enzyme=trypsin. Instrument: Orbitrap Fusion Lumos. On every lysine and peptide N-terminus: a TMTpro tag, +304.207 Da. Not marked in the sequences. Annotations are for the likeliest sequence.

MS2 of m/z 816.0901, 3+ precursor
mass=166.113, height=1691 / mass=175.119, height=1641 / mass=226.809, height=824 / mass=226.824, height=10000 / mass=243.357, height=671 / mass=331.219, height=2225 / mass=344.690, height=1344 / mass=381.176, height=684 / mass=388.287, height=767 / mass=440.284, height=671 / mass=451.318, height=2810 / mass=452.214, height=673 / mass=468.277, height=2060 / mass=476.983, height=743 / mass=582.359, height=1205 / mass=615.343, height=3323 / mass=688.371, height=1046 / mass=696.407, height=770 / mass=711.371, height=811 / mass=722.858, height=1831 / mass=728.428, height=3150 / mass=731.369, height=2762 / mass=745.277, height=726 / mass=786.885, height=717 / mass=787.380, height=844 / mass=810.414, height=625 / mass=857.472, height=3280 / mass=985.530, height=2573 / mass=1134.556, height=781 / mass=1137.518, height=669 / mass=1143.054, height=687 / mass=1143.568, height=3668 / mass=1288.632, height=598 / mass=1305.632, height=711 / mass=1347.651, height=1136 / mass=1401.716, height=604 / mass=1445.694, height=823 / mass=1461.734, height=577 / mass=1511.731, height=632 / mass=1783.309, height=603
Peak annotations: {"y(1)": 175.119, "y(2)": 331.219, "y(2)(2+)": 166.113, "y(5)": 688.371, "y(5)(2+)": 344.690, "y(12)": 1461.734, "y(12)(2+)": 731.369, "b(1)": 468.277, "b(2)": 615.343, "b(3)": 728.428, "b(4)": 857.472, "b(5)": 985.530, "y(9)-NH3": 1137.518, "y(11)-NH3": 1347.651, "y(12)-NH3(2+)": 722.858, "y(13)-NH3(2+)": 786.885, "a(1)": 440.284, "parent-NH3(3+)": 810.414, "internal-EQPP": 452.214, "y(13)-NH3(2+)+i": 787.380}
Putative IDs:
  YFIEQPPLTSYDELDRR, near certain, 99%
Modified residues: only the fixed ones; Formula: C105[13C]7H169N25[15N]2O34; Theoretical neutral mass: 2445.2501 Da; Mass error: -0.7 ppm; Cleavages seen: 8 of 16; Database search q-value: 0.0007; Measured neutral mass: 2445.248 Da; Stretches of unproven order: P6-D12, E13-D15